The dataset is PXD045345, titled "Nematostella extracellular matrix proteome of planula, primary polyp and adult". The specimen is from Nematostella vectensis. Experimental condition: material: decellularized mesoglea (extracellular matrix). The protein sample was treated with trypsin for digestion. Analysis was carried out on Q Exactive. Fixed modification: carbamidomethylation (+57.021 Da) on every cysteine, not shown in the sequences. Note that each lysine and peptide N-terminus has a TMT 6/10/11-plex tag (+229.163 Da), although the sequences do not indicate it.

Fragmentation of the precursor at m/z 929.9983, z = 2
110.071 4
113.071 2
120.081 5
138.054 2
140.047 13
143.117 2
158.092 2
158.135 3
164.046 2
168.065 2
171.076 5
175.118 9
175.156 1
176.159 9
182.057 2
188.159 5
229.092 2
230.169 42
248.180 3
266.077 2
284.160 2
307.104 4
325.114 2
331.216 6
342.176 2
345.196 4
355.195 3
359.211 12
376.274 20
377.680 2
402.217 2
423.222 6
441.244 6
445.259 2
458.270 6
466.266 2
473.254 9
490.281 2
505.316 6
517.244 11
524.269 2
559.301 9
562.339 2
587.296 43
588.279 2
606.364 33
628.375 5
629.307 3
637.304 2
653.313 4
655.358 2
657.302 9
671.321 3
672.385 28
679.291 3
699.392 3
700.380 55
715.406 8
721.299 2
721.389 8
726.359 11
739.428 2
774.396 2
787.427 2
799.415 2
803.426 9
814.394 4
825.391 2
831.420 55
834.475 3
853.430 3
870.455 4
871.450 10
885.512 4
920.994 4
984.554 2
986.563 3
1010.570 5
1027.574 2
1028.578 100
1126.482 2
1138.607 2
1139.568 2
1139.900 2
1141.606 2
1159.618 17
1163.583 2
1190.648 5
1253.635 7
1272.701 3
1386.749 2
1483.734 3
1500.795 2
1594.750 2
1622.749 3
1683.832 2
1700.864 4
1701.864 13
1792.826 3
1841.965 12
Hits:
1. ENNIMPPLDTEK	high, 99%
Mods: only the fixed ones
Molecular formula: C75[13C]8H137N17[15N]2O26S
Bonds covered: 11 of 11
Neutral mass: 1857.982 Da
Identified fragments: y7 = 1028.578, b5 = 831.420, b4 = 700.380, b3 = 587.296, whole tag = 230.169, y3 = 606.364, a4 = 672.385, y1 = 376.274, y8 = 1159.618, b1 = 359.211, a3 = 559.301, b2 = 473.254, a5 = 803.426, y4 = 721.389, b9 = 1253.635, y2 = 505.316, int PPLD = 423.222, a1 = 331.216, y7-H2O = 1010.570, b5-NH3 = 814.394, p-H2O++ = 920.994, int PPLDTE = 653.313, y9 = 1272.701, y5 = 834.475, b11 = 1483.734, a2 = 445.259, y10 = 1386.749, y11 = 1500.795, int NNI = 342.176, int PPLDT = 524.269, b8 = 1138.607, y8-H2O = 1141.606, int NN = 229.092, y6++ = 466.266